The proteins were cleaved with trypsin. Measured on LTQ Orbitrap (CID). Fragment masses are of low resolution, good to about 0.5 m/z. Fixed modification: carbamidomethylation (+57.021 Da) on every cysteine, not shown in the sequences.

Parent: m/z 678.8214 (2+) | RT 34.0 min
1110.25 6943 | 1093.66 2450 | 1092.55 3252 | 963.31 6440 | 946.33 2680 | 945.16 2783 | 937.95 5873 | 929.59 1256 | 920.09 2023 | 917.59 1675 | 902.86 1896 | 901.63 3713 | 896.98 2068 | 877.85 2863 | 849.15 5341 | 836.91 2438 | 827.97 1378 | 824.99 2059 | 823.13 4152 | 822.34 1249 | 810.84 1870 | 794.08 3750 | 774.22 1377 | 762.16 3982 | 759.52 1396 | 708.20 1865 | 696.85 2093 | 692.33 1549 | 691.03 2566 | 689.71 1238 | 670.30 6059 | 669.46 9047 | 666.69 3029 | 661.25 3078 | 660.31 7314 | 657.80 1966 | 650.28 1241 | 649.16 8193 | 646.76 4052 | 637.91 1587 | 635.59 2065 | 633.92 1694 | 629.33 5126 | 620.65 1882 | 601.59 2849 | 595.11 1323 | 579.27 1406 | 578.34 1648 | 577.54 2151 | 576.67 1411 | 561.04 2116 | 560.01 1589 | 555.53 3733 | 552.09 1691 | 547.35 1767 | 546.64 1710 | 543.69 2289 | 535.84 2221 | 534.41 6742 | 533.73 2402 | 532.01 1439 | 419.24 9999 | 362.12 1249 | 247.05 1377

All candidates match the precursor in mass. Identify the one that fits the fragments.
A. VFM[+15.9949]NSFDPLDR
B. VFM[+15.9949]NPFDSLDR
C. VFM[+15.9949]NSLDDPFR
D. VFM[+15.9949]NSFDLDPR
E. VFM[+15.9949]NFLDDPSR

(C)
b and y ions that find a matching peak: 8 for A, 6 for B, 14 for C, 8 for D and 6 for E.

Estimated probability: 99%
Annotated peaks: b2 (247.05) | y3 (419.24) | y9 2+ (555.53) | b5 (595.11) | y10 2+ (629.33) | y5 (649.16) | y5 isotope (650.28) | precursor-H2O 2+ (669.46) | b6-NH3 (691.03) | b6 (708.20) | y6 (762.16) | b7 (823.13) | y7 (849.15) | b8-H2O (920.09) | y8 (963.31) | y9 (1110.25)